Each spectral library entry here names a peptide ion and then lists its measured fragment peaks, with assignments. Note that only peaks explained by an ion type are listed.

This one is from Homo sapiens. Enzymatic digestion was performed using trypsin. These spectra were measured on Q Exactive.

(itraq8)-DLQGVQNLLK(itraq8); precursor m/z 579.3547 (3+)
101.07: 17 (imm Q)
305.21: 19 (tag ion)
356.19: 4 (int. QNL)
420.24: 57 (b1)
451.32: 100 (y1)
505.33: 6 (a2)
533.32: 27 (b2)
564.40: 56 (y2)
633.39: 4 (a3)
661.38: 29 (b3)
677.48: 5 (y3)
701.38: 5 (b4-NH3)
718.40: 68 (b4)
789.47: 11 (a5)
791.53: 5 (y4)
817.47: 24 (b5)
945.53: 7 (b6)
1059.57: 11 (b7)
How sure: 99%

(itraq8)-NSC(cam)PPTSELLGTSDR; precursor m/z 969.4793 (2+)
112.09: 6 (imm R-NH3)
158.09: 15 (y1-NH3)
175.12: 87 (y1)
296.16: 7 (int. PPT)
377.18: 7 (y3)
383.19: 7 (int. PPTS)
391.26: 11 (a1)
419.25: 100 (b1)
478.29: 17 (a2)
488.27: 21 (b2-H2O)
506.28: 35 (b2)
512.23: 12 (int. PPTSE)
535.24: 30 (y5)
625.32: 8 (int. PPTSEL)
636.83: 13 (y12(2+))
638.32: 57 (a3)
648.32: 31 (b3-H2O)
649.30: 12 (b3-NH3)
666.32: 53 (b3)
761.42: 27 (y7)
872.44: 20 (y8-H2O)
890.45: 6 (y8)
960.97: 18 (p-NH3(2+))
977.50: 12 (y9)
1175.59: 24 (y11)
1177.56: 10 (b8)
1254.64: 11 (y12-H2O)
1255.62: 11 (y12-NH3)
1272.64: 94 (y12)
1290.65: 7 (b9)
1432.67: 12 (y13)
1519.71: 20 (y14)
How sure: 99%

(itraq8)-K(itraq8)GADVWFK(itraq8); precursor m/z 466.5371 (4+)
101.07: 2 (int. GA-CO)
129.07: 2 (int. GA)
159.09: 64 (imm W)
244.09: 1 (int. GAD)
299.70: 2 (y2(2+))
305.21: 7 (tag ion)
369.26: 11 (b1(2+))
384.22: 2 (y3-NH3(2+))
397.77: 5 (b2(2+))
433.29: 9 (b3(2+))
451.32: 36 (y1)
490.80: 100 (b4(2+))
540.34: 13 (b5(2+))
598.39: 16 (y2)
633.38: 1 (b6(2+))
980.60: 2 (b4)
How sure: 99%

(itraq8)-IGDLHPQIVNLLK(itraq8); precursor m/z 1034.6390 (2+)
110.07: 91 (imm H)
339.20: 14 (int. PQI)
390.30: 8 (a1)
418.29: 44 (b1)
438.27: 5 (int. PQIV)
451.31: 50 (y1)
475.32: 8 (b2)
533.30: 16 (b7(2+))
552.31: 5 (int. PQIVN)
589.85: 9 (b8(2+))
590.34: 100 (b3)
639.38: 7 (b9(2+))
665.40: 12 (int. PQIVNL)
675.43: 9 (a4)
696.40: 17 (b10(2+))
703.43: 40 (b4)
752.94: 7 (b11(2+))
791.53: 9 (y4)
812.49: 29 (a5)
840.48: 42 (b5)
890.59: 6 (y5)
1065.60: 7 (b7)
1178.67: 5 (b8)
1228.79: 20 (y8)
How sure: 99%

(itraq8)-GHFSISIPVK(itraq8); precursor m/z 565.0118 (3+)
110.07: 93 (imm H)
250.15: 35 (b2(2+))
305.21: 30 (tag ion)
323.68: 23 (b3(2+))
358.19: 48 (b4-H2O(2+))
362.23: 29 (b1)
367.20: 46 (b4(2+))
414.74: 7 (b5-H2O(2+))
451.31: 100 (y1)
458.25: 35 (b6-H2O(2+))
467.25: 8 (b6(2+))
471.29: 13 (a2)
499.29: 48 (b2)
550.38: 16 (y2)
618.36: 5 (a3)
647.44: 37 (y3)
715.38: 8 (b4-H2O)
733.39: 7 (b4)
915.49: 12 (b6-H2O)
How sure: 99%